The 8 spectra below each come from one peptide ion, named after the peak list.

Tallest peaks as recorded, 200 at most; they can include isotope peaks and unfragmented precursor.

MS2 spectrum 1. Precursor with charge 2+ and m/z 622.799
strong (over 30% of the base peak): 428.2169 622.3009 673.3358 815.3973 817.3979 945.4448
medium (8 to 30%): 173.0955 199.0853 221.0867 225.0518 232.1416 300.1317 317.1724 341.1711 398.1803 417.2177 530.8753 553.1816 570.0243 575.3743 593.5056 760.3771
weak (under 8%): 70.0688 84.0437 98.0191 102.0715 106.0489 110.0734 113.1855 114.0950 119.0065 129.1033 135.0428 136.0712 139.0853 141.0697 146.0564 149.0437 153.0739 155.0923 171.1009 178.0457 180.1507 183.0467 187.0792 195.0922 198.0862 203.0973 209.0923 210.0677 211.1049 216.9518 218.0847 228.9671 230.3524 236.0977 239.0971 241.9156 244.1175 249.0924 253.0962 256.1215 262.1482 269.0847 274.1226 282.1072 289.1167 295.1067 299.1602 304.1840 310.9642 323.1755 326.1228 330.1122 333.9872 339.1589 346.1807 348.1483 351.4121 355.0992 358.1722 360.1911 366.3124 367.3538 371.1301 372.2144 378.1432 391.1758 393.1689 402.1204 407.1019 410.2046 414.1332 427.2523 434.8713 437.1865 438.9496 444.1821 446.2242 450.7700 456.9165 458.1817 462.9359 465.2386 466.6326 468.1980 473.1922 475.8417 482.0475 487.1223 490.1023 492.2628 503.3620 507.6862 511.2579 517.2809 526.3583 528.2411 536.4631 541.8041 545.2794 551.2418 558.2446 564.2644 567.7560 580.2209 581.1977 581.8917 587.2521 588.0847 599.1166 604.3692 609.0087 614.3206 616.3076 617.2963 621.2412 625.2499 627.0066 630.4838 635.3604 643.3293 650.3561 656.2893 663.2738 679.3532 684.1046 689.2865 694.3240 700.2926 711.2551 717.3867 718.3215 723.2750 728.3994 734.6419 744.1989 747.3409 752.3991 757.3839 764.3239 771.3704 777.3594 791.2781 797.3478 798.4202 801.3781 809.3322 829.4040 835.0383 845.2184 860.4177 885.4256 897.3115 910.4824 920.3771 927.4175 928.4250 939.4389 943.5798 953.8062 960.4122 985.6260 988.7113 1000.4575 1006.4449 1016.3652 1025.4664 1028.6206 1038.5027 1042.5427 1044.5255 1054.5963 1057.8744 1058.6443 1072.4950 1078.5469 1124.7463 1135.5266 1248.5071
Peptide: AEVQGSGAQGGAGR (confidence 0.99)
Matched peaks:
- 817.3979: y10
- 673.3358: y8
- 428.2169: b4
- 945.4448: y11
- 173.0955: a2
- 760.3771: y9
- 417.2177: y5
- 232.1416: y2
- 545.2794: y6
- 616.3076: y7
- 84.0437: imm E-H2O
- 1044.5255: y12
- 928.4250: y11-NH3
- 410.2046: b4-H2O
- 885.4256: b10

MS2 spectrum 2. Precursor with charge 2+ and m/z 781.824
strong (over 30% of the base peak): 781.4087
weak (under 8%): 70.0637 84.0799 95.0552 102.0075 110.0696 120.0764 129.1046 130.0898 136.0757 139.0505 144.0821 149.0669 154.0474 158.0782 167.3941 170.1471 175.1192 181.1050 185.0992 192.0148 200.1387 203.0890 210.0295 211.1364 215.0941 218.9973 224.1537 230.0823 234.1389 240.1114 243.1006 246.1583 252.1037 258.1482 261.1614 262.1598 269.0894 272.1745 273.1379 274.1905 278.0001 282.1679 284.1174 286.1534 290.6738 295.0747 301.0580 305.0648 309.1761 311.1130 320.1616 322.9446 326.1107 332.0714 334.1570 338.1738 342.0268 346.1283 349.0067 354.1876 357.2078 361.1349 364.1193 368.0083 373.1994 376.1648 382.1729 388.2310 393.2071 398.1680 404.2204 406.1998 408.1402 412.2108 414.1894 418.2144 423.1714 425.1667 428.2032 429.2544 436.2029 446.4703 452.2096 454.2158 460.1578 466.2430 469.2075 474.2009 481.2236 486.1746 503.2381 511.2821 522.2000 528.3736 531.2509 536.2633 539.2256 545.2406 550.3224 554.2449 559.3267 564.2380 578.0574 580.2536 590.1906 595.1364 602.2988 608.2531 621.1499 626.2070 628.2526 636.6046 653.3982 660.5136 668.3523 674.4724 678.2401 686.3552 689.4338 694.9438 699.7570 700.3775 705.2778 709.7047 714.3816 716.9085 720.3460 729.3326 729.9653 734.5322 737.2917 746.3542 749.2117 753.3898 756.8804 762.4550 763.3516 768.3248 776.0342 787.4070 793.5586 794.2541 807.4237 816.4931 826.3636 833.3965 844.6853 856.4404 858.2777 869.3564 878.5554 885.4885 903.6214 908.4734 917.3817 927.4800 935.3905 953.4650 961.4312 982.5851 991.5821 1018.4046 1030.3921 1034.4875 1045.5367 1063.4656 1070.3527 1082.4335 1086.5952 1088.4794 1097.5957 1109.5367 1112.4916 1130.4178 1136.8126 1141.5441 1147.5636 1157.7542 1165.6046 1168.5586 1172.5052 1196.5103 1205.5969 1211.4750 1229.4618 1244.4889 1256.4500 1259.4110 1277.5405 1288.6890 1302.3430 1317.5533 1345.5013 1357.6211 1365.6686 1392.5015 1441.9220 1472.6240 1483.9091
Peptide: AVYM[+15.9949]M[+15.9949]PTEGDDSSK (confidence 0.90)
Matched peaks:
- 935.3905: y9
- 136.0757: imm Y
- 1082.4335: y10
- 628.2526: b5
- 608.2531: y6
- 737.2917: y7
- 826.3636: b7
- 436.2029: y4
- 1392.5015: y12
- 84.0799: imm K-NH3
- 917.3817: y9-H2O
- 1229.4618: y11
- 70.0637: imm P
- 1211.4750: y11-H2O

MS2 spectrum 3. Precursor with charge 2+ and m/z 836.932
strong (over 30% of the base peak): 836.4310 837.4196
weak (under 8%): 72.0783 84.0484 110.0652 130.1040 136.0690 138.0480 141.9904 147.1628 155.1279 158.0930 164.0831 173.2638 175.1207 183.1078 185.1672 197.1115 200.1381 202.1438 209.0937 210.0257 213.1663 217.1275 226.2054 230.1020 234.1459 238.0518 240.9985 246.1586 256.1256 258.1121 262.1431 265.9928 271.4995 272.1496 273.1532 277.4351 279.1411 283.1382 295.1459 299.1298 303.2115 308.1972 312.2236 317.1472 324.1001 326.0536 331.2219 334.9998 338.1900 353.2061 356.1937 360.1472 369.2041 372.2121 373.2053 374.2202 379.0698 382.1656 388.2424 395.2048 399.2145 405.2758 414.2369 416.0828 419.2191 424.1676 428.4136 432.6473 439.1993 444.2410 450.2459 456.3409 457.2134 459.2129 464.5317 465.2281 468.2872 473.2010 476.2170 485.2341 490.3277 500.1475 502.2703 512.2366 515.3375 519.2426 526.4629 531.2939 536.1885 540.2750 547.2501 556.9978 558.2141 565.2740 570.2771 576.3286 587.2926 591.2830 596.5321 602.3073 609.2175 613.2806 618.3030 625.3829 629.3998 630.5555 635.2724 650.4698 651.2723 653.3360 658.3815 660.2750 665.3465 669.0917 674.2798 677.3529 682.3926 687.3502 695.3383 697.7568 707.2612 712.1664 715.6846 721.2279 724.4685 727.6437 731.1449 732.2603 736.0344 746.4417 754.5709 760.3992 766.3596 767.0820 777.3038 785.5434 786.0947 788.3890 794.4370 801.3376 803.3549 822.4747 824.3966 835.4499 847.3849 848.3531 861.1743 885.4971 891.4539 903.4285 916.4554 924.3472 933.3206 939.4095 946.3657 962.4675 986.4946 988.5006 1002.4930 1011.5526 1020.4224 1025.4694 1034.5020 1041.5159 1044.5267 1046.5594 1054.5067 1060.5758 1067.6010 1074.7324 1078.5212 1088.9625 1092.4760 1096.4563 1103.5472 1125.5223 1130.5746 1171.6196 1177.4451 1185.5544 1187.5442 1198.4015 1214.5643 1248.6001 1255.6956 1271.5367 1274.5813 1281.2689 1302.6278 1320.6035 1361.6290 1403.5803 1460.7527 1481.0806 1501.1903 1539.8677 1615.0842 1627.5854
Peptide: VLVSSGQVDTGQQQAR (confidence 0.99)
Matched peaks:
- 903.4285: y8
- 788.3890: y7
- 175.1207: y1
- 1361.6290: y13
- 1002.4930: y9
- 246.1586: y2
- 502.2703: y4
- 374.2202: y3
- 687.3502: y6
- 468.2872: b5-H2O
- 1274.5813: y12
- 185.1672: a2
- 312.2236: b3
- 1130.5746: y10
- 986.4946: b10
- 72.0783: imm V
- 158.0930: y1-NH3

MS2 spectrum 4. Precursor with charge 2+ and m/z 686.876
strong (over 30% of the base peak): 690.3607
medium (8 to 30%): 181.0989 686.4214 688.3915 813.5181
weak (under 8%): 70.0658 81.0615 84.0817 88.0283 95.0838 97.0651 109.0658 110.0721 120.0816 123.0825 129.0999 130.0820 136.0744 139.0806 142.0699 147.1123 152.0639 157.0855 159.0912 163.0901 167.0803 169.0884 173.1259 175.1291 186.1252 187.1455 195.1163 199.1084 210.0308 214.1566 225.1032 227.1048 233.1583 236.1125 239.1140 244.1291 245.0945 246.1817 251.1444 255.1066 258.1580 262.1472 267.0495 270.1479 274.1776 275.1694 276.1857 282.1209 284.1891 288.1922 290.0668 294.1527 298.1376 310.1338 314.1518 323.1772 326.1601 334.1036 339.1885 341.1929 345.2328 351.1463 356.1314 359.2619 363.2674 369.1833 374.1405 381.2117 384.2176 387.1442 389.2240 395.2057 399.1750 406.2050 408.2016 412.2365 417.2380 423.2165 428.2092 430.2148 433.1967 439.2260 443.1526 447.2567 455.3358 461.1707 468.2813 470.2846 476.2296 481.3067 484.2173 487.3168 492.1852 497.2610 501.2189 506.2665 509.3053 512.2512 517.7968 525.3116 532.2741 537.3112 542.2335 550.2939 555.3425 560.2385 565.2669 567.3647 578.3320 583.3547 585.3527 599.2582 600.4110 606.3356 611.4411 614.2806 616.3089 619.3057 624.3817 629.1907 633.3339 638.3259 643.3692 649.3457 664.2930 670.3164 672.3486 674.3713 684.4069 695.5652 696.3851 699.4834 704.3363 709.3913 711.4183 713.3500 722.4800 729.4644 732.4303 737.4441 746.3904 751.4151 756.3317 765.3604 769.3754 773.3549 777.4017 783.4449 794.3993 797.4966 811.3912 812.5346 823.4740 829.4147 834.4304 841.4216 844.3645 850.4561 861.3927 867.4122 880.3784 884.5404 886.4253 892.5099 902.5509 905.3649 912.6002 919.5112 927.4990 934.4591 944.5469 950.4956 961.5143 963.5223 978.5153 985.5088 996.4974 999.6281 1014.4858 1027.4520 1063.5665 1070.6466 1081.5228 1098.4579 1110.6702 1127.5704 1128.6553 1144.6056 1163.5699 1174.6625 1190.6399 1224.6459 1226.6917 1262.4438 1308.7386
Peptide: M[+15.9949]PESVNVLQIVK (confidence 0.99)
Matched peaks:
- 813.5181: y7
- 181.0989: b2-CH4SO
- 999.6281: y9
- 487.3168: y4
- 374.1405: b3
- 246.1817: y2
- 84.0817: imm K-NH3
- 773.3549: b7
- 1128.6553: y10
- 359.2619: y3
- 70.0658: imm P
- 245.0945: b2
- 600.4110: y5
- 461.1707: b4
- 912.6002: y8
- 886.4253: b8
- 560.2385: b5
- 542.2335: b5-H2O
- 996.4974: b9-H2O
- 1014.4858: b9
- 443.1526: b4-H2O
- 147.1123: y1
- 699.4834: y6
- 756.3317: b7-NH3
- 1110.6702: y10-H2O
- 356.1314: b3-H2O
- 950.4956: b9-CH4SO
- 1127.5704: b10

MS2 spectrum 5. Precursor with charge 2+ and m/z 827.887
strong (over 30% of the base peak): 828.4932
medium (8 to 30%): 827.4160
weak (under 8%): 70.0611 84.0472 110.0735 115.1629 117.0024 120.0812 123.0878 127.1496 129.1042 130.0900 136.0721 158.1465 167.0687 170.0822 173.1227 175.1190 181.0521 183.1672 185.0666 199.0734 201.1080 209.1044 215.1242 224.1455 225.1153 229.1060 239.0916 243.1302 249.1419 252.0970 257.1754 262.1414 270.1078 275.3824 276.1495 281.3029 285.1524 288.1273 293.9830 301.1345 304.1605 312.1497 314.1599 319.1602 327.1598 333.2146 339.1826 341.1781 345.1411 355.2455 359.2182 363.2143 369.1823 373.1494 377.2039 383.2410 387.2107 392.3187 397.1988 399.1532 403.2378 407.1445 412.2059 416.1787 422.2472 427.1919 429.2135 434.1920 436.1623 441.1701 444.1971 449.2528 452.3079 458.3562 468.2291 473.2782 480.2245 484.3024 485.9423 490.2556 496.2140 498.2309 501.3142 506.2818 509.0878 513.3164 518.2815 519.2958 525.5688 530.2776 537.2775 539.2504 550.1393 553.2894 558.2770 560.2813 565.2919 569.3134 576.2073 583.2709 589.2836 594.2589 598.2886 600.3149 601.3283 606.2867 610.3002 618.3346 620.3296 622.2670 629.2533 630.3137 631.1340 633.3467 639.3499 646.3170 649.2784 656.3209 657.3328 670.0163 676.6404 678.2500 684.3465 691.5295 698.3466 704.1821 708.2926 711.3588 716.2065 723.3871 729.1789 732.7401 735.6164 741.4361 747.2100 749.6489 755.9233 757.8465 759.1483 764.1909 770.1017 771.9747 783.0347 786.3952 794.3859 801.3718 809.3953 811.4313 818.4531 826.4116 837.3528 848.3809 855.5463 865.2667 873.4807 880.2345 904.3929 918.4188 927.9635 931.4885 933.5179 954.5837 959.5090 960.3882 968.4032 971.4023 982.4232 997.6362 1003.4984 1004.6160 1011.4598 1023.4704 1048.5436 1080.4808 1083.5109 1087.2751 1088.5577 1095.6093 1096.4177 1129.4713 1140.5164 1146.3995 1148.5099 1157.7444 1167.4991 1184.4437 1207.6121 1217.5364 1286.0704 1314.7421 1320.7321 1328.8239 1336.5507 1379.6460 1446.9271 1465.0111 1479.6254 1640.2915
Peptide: QSAEVENM[+15.9949]M[+15.9949]ISVER (confidence 0.90)
Matched peaks:
- 175.1190: y1
- 416.1787: b4
- 304.1605: y2
- 403.2378: y3
- 1011.4598: y8
- 399.1532: b4-NH3
- 490.2556: y4
- 270.1078: b3-NH3
- 1140.5164: y9
- 199.0734: b2-NH3

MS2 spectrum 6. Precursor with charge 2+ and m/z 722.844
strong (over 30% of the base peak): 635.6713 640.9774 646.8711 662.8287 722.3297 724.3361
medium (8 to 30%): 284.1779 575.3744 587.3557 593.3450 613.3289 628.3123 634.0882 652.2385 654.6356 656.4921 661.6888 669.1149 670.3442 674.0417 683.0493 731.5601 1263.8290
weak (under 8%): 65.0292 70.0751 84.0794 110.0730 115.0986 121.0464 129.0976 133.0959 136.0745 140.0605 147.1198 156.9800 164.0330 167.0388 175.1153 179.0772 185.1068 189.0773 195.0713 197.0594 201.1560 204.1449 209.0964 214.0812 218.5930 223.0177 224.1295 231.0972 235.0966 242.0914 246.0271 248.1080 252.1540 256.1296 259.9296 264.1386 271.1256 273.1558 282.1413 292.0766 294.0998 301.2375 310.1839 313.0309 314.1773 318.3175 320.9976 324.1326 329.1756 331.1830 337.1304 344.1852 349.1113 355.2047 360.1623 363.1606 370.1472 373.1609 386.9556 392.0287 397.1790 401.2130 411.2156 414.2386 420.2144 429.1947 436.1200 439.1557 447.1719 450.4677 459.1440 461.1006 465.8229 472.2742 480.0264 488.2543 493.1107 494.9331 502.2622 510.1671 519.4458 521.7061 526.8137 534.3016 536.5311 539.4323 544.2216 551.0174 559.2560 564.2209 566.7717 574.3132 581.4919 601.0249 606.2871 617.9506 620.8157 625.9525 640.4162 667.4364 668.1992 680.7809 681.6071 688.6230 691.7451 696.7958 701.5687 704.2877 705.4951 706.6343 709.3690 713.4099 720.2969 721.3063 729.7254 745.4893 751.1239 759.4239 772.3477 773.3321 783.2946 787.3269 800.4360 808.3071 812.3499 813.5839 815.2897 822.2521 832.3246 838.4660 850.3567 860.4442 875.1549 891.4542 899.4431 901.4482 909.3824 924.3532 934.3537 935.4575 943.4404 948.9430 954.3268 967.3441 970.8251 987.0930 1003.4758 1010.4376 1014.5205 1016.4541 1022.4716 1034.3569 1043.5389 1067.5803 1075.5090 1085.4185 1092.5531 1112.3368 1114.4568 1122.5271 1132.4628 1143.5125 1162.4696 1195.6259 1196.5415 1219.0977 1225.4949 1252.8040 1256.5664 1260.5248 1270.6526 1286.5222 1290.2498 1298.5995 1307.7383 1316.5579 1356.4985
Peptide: LAEDDKDGVM[+15.9949]AHK (confidence 0.90)
Matched peaks:
- 110.0730: imm H
- 429.1947: b4
- 355.2047: y3
- 544.2216: b5
- 84.0794: imm K-NH3
- 314.1773: b3
- 943.4404: b9
- 901.4482: y8
- 1143.5125: b11-H2O

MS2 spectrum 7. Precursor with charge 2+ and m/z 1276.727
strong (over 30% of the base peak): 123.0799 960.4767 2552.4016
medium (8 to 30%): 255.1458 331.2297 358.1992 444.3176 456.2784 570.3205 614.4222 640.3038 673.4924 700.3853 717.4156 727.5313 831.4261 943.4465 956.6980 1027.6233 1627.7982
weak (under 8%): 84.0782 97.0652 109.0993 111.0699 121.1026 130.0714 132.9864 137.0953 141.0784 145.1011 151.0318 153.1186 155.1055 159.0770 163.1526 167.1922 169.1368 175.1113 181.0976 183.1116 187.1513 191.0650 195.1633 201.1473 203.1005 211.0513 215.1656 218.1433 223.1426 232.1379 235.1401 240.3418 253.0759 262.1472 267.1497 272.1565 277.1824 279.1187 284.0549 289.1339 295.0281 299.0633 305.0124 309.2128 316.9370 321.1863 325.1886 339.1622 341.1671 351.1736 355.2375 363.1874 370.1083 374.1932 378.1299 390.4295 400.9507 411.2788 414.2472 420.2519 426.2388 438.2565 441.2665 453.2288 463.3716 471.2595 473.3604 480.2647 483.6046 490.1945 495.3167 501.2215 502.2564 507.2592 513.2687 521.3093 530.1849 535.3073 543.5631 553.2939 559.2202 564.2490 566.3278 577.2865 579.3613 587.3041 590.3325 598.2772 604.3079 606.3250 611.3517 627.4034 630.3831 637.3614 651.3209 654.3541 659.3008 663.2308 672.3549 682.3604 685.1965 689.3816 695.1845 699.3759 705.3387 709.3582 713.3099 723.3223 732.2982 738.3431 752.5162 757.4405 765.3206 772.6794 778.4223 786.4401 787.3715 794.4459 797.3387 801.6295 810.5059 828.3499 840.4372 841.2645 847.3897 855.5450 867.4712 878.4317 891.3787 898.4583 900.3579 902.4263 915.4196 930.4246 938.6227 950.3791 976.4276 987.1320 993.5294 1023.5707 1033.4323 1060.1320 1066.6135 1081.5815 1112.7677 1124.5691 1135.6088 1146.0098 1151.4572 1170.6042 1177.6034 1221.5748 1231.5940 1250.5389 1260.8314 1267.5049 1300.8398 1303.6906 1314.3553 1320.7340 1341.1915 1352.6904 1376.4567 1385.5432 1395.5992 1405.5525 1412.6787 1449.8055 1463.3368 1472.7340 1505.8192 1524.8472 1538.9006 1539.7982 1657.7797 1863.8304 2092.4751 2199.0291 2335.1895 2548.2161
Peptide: AGLITNFNEPINQIATQIAVLIAK (confidence 0.90)
Matched peaks:
- 960.4767: b9
- 444.3176: y4
- 943.4465: b9-NH3
- 331.2297: y3
- 614.4222: y6
- 1027.6233: y10
- 456.2784: b5
- 831.4261: b8
- 570.3205: b6
- 553.2939: b6-NH3
- 855.5450: y8
- 699.3759: b7-H2O
- 1170.6042: b11
- 566.3278: internal-PINQI
- 637.3614: internal-PINQIA
- 1412.6787: b13
- 355.2375: b4

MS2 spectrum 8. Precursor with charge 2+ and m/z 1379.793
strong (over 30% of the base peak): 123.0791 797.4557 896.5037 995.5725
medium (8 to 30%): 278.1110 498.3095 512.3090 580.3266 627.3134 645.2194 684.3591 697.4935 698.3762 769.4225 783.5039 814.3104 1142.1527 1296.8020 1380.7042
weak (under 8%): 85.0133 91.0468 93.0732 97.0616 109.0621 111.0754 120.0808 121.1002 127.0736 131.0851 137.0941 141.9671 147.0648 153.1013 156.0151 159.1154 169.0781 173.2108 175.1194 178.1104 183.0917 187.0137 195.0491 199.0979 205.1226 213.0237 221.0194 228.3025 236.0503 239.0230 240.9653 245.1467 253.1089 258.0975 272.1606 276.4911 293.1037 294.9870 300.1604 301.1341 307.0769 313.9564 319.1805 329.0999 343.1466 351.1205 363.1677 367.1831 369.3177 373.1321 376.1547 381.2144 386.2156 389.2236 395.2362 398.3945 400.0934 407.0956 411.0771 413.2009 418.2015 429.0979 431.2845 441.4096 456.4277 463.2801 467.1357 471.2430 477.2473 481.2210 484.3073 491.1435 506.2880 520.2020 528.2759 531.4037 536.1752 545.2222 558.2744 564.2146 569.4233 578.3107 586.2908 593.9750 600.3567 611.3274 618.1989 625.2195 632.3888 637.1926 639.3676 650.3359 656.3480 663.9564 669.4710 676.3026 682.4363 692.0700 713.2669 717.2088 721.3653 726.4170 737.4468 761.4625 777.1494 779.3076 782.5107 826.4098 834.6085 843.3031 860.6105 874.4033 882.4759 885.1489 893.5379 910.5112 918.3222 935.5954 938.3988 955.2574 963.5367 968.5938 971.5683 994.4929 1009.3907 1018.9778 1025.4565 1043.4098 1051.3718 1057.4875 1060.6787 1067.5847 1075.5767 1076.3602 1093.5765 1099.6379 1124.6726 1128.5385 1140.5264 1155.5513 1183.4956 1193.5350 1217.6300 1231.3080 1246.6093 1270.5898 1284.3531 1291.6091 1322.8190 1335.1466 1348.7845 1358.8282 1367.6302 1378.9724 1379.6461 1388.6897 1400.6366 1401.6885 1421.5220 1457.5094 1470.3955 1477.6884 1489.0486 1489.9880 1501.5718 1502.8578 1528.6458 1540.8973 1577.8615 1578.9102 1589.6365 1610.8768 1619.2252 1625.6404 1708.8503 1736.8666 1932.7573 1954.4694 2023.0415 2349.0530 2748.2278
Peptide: LGELVDGLVVPSALVTAILEAPVTEPR (confidence 0.90)
Matched peaks:
- 995.5725: b10
- 896.5037: b9
- 797.4557: b8
- 698.3762: y6
- 684.3591: b7
- 769.4225: y7
- 512.3090: b5
- 175.1194: y1
- 272.1606: a3
- 153.1013: b2-H2O
- 300.1604: b3
- 395.2362: b4-H2O

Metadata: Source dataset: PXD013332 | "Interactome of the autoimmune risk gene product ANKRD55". Source organism: Homo sapiens. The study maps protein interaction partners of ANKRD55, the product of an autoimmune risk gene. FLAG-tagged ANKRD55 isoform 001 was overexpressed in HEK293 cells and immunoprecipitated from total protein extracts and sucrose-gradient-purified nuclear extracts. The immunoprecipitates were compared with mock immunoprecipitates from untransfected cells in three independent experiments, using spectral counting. Experimental condition: strain: HEK293; material: cells; genotype: overexpression of FLAG-ANKRD55 isoform 001; extract: total protein extract, FLAG immunoprecipitate; method: nanoLC-MS/MS, LTQ Orbitrap XL, DDA CID. Cleaved with trypsin. Fragment ions were generated by CID.